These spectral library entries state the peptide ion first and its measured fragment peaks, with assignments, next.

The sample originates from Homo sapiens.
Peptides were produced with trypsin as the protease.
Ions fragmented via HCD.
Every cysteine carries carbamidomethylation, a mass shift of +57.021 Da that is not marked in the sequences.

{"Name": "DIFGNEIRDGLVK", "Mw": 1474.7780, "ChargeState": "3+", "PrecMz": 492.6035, "mz_values": [120.083, 129.104, 130.088, 141.104, 147.115, 156.104, 171.151, 177.104, 183.115, 184.099, 185.168, 199.147, 201.126, 215.142, 229.121, 234.147, 246.184, 298.217, 331.202, 416.295, 429.220, 461.752, 522.307, 531.318, 550.813, 562.325, 575.327, 579.282, 624.348, 673.364, 687.429, 688.416, 742.360, 787.478, 800.514, 827.450, 832.403, 855.446, 856.464, 889.430, 921.498, 926.520, 929.555, 954.513, 974.519, 1002.513, 1043.598, 1073.589, 1100.621, 1101.588], "intensity_values": [26, 11, 12, 6, 19, 9, 5, 1, 7, 1, 1, 4, 100, 1, 10, 3, 7, 2, 5, 4, 1, 1, 1, 1, 11, 4, 6, 3, 26, 2, 2, 3, 1, 5, 2, 1, 6, 5, 2, 4, 3, 2, 1, 3, 6, 14, 1, 6, 5, 12], "label": ["immonium F", "y1-H2O", "y1-NH3", "", "y1", "", "", "", "", "", "", "", "a2", "", "b2", "", "y2", "", "", "y4", "", "", "y9^2", "y5", "y10^2", "", "", "", "y11^2", "", "y6", "", "", "", "y7", "", "", "", "", "", "", "", "y8", "", "", "", "y9", "", "y10", ""]}
Confidence: secure, 99%

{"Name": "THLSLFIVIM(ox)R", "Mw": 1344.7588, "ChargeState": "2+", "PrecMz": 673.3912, "mz_values": [110.072, 120.082, 122.072, 136.076, 138.067, 150.067, 166.062, 166.098, 167.094, 171.114, 175.120, 178.062, 193.109, 195.089, 201.125, 204.078, 211.120, 221.104, 222.088, 223.156, 233.166, 239.115, 251.151, 258.157, 261.162, 284.199, 288.183, 290.162, 308.173, 322.157, 334.189, 338.184, 348.197, 352.200, 366.179, 371.241, 415.213, 418.215, 421.221, 435.241, 439.232, 461.278, 470.312, 524.324, 534.309, 552.318, 560.350, 581.861, 583.396, 590.866, 610.863, 613.861, 622.865, 632.384, 641.392, 646.867, 647.393, 660.323, 661.335, 664.384, 671.394, 681.374, 699.387, 730.465, 778.468, 794.463, 812.470, 843.550, 874.476, 887.518, 889.536, 903.559, 907.547, 911.537, 912.564, 930.582, 960.510, 961.492, 976.568, 987.550, 994.581, 1025.653, 1043.668, 1084.545, 1089.654, 1107.666], "intensity_values": [7, 2, 2, 1, 1, 1, 6, 1, 10, 1, 5, 2, 1, 24, 1, 3, 8, 5, 14, 3, 2, 100, 6, 1, 2, 1, 2, 2, 1, 1, 5, 1, 1, 42, 4, 2, 2, 1, 8, 3, 9, 2, 5, 2, 13, 4, 2, 1, 7, 4, 1, 3, 7, 3, 8, 2, 7, 2, 1, 3, 1, 1, 5, 18, 2, 15, 3, 11, 1, 1, 1, 1, 8, 2, 2, 50, 2, 3, 4, 1, 34, 2, 53, 1, 4, 34], "label": ["immonium H", "immonium F", "", "", "", "", "", "", "", "", "y1", "", "", "", "internal LS", "", "a2", "b2-H2O", "", "internal HL-CO", "internal LF-CO", "b2", "internal HL", "y2-CH4SO", "internal LF", "", "", "", "", "y2", "b3-H2O", "internal HLS", "internal SLF", "b3", "", "y3-CH4SO", "", "y3-NH3", "b4-H2O", "y3", "b4", "internal LSLF", "y4-CH4SO", "a5", "y4", "b5", "", "", "y5-CH4SO", "y10-CH4SO^2", "", "y10-H2O^2", "y10^2", "", "precursor-CH4SO^2", "", "y5", "", "", "precursor-H2O^2", "a6", "b6-H2O", "b6", "y6-CH4SO", "", "y6", "b7", "y7-CH4SO", "", "", "", "", "y7", "b8", "", "y8-CH4SO", "", "", "y8-H2O", "", "y8", "", "y9-CH4SO", "", "y9-H2O", "y9"]}
Confidence: secure, 99%

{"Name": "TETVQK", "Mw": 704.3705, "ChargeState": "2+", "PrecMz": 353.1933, "mz_values": [129.103, 130.087, 140.071, 147.114, 159.077, 168.066, 170.045, 173.129, 185.093, 186.077, 201.124, 203.103, 213.088, 228.135, 231.098, 239.151, 240.135, 257.161, 258.145, 275.172, 312.034, 313.661, 314.135, 316.903, 317.848, 329.181, 330.921, 332.145, 334.830, 334.911, 334.948, 335.865, 342.167, 344.188, 374.241, 385.210, 413.205, 457.276, 458.264, 475.289, 568.315, 569.308, 586.323, 604.332, 644.329], "intensity_values": [10, 5, 13, 8, 3, 14, 6, 3, 11, 2, 6, 66, 5, 1, 40, 3, 4, 8, 19, 19, 3, 1, 4, 2, 2, 5, 3, 3, 2, 7, 4, 4, 1, 5, 8, 1, 4, 1, 1, 100, 3, 2, 9, 14, 5], "label": ["y1-H2O", "y1-NH3", "", "y1", "", "", "", "internal TV-CO", "", "", "internal TV", "a2", "b2-H2O", "internal VQ", "b2", "", "", "y2-H2O", "y2-NH3", "y2", "", "", "b3-H2O", "", "", "internal TVQ", "", "b3", "", "", "", "", "", "precursor-H2O^2", "y3", "", "b4-H2O", "y4-H2O", "y4-NH3", "y4", "", "", "y5-H2O", "y5", ""]}
Confidence: secure, 99%

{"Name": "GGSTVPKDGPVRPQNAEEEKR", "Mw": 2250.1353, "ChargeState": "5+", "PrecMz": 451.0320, "mz_values": [110.071, 115.050, 116.070, 125.070, 125.157, 127.086, 129.102, 130.753, 136.075, 143.081, 145.060, 147.112, 161.092, 171.076, 171.149, 173.128, 175.118, 177.873, 189.086, 196.363, 201.123, 202.082, 207.626, 225.123, 226.154, 226.376, 235.980, 238.775, 239.161, 242.149, 242.347, 254.162, 256.649, 266.780, 272.968, 280.794, 281.155, 303.213, 315.686, 362.024, 363.024, 364.023, 411.244, 414.271, 431.914, 432.822, 434.080, 436.028, 436.227, 444.229, 447.429, 463.242, 463.492, 470.195, 484.922, 488.011, 488.260, 498.537, 503.931, 513.267, 519.233, 533.990, 534.238, 538.239, 538.493, 542.272, 545.292, 550.766, 561.296, 564.892, 579.292, 580.807, 584.969, 590.772, 611.653, 613.312, 617.321, 647.289, 659.344, 690.347, 702.341, 704.804, 726.877, 755.386, 762.326, 762.813, 812.901, 819.836, 876.955, 1220.731, 2208.637, 2216.646], "intensity_values": [6, 23, 5, 3, 3, 4, 62, 3, 10, 9, 8, 7, 9, 5, 5, 28, 31, 4, 9, 4, 7, 6, 12, 6, 11, 4, 5, 6, 6, 12, 5, 6, 9, 5, 6, 5, 7, 10, 6, 7, 14, 28, 9, 10, 7, 8, 6, 24, 12, 11, 8, 84, 100, 10, 7, 26, 30, 12, 26, 6, 6, 26, 14, 40, 45, 27, 8, 9, 30, 6, 7, 8, 26, 8, 21, 7, 87, 8, 26, 9, 24, 12, 23, 31, 9, 7, 48, 11, 8, 7, 8, 10], "label": ["", "b2", "", "", "", "", "", "", "", "", "", "", "", "", "", "", "y1", "", "", "", "", "b3", "y3-H2O^2", "", "", "", "", "", "", "", "", "", "", "", "", "", "y4^2", "y2", "", "", "", "", "", "", "", "", "", "", "", "", "precursor-H2O^5", "", "", "", "y12^3", "", "", "", "y13^3", "", "", "", "", "", "", "y14^3", "", "y9^2", "y4", "", "", "", "y15^3", "", "", "", "y16^3", "", "", "y5", "", "", "y12^2", "y13^2", "", "", "y14^2", "", "y15^2", "", "", ""]}
Confidence: secure, 99%

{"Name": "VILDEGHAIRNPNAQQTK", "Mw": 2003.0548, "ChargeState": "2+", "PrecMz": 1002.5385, "mz_values": [171.394, 175.120, 185.165, 213.160, 227.195, 244.358, 246.156, 248.160, 358.172, 358.211, 359.193, 376.220, 395.170, 423.263, 486.269, 487.258, 490.235, 504.280, 568.272, 575.316, 689.375, 709.361, 715.383, 717.883, 736.390, 764.395, 773.398, 773.892, 774.396, 782.404, 786.406, 787.420, 814.935, 823.442, 835.429, 839.924, 865.454, 878.959, 887.962, 896.467, 900.454, 907.478, 907.968, 920.491, 920.985, 929.486, 938.492, 948.514, 980.532, 984.531, 985.012, 985.523, 986.012, 993.539, 994.031, 1056.550, 1057.570, 1104.620, 1169.655, 1190.662, 1218.661, 1240.686, 1241.673, 1377.722, 1429.771, 1434.753, 1472.781, 1500.802, 1501.814, 1628.858, 1629.834], "intensity_values": [2, 6, 20, 15, 3, 3, 3, 12, 4, 15, 17, 21, 3, 3, 6, 6, 3, 16, 4, 15, 12, 6, 6, 38, 14, 18, 4, 6, 7, 64, 27, 4, 19, 14, 27, 18, 7, 44, 5, 30, 13, 6, 5, 6, 7, 17, 13, 19, 6, 23, 6, 28, 7, 43, 100, 24, 12, 7, 17, 7, 30, 25, 7, 5, 12, 7, 5, 12, 16, 23, 22], "label": ["", "", "a2", "b2", "", "", "", "y2", "internal QQT", "y3-H2O", "y3-NH3", "y3", "internal EGHA", "b4-H2O", "y4-H2O", "y4-NH3", "", "y4", "", "y5", "y12^2", "y13-NH3^2", "b13^2", "y13^2", "", "b7", "y14-H2O^2", "y14-NH3^2", "y14-NH3^2 isotope", "y14^2", "y7", "", "b15^2", "", "b8", "y15^2", "", "b16^2", "y16-NH3^2", "y16^2", "y8", "", "", "b17-H2O^2", "b17-NH3^2", "b17^2", "", "b9", "", "", "", "", "", "precursor-H2O^2", "precursor-NH3^2", "y9", "", "b10", "y10", "a11", "b11", "y11", "", "y12", "b13", "y13", "", "b14", "b14 isotope", "b15", ""]}
Confidence: secure, 99%

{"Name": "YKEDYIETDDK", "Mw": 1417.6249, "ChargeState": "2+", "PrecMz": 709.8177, "mz_values": [101.071, 102.055, 105.347, 110.071, 114.599, 124.480, 129.102, 130.065, 130.086, 135.087, 136.061, 136.075, 147.112, 168.276, 187.216, 224.476, 224.485, 247.143, 249.159, 259.091, 262.138, 275.837, 292.164, 293.852, 299.137, 310.175, 327.132, 334.143, 377.166, 401.180, 421.206, 425.201, 478.213, 489.017, 524.690, 540.520, 569.491, 574.377, 598.817, 607.254, 624.313, 628.287, 635.872, 644.870, 661.462, 666.695, 700.807, 715.848, 727.359, 778.721, 882.025, 933.405, 934.371, 999.424, 1023.418, 1058.791, 1122.453, 1127.469, 1175.724, 1272.990], "intensity_values": [4, 4, 4, 6, 4, 4, 100, 16, 7, 5, 5, 51, 9, 4, 4, 5, 5, 6, 7, 5, 23, 4, 27, 4, 17, 26, 7, 4, 6, 21, 5, 9, 7, 5, 5, 6, 4, 5, 4, 6, 6, 37, 5, 4, 6, 5, 6, 8, 5, 6, 6, 6, 6, 7, 5, 5, 5, 51, 5, 6], "label": ["", "immonium E", "", "", "", "", "y1-H2O", "", "y1-NH3", "", "", "immonium Y", "y1", "", "", "", "", "", "", "", "y2", "", "b2", "", "", "", "", "", "y3", "", "b3", "", "y4", "", "", "", "", "", "", "y5", "", "y10^2", "", "", "", "", "precursor-H2O^2", "", "", "", "", "", "", "", "", "", "", "y9", "", ""]}
Confidence: secure, 99%